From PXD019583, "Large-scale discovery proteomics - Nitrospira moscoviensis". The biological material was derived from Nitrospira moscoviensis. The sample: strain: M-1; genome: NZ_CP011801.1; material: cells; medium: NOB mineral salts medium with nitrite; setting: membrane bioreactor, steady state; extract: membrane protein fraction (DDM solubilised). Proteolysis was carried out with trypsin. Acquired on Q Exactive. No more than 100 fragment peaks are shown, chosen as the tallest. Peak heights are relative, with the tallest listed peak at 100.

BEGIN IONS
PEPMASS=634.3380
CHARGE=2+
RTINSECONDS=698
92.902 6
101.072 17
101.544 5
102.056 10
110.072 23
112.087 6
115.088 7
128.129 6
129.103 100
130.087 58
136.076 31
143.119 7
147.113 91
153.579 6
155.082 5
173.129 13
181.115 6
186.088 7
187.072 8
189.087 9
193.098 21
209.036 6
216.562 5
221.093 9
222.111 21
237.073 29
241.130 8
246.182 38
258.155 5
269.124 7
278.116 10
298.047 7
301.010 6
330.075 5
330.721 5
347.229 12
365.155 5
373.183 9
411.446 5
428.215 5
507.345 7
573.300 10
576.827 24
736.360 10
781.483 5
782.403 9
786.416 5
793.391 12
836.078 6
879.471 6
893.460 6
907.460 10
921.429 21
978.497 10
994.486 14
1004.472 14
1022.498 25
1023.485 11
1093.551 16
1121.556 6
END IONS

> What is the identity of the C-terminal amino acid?
It is lysine (K).

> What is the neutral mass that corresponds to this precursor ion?
From (m/z − 1.00728) × 2 we get 1266.661 Da.

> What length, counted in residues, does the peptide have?
Residues: 11.

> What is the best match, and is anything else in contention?
1. DTRISYGQTVK: 0.99

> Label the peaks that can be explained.
101.072	Imm-Q
112.087	Imm-R-NH3
129.103	y(1)-H2O
130.087	y(1)-NH3
136.076	Imm-Y
147.113	y(1)
186.088	int GQ
189.087	a(2)
193.098	int YG-CO
221.093	int YG
246.182	y(2)
258.155	int TR
347.229	y(3)
373.183	b(3)
573.300	b(5)
576.827	y(10)++
736.360	b(6)
782.403	y(7)
793.391	b(7)
921.429	b(8)
1004.472	b(9)-H2O
1022.498	b(9)
1121.556	b(10)

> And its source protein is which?
Carboxypeptidase regulatory-like domain-containing protein (NITMOv2_0730, A0A0K2G867), residues 58 to 68.

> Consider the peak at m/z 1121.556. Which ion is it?
The ion b(10) gives the peak at m/z 1121.556; it corresponds to the first 10 residues (DTRISYGQTV), charge 1+.

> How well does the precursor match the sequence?
Theory gives m/z 634.3357; the error is then +3.7 ppm.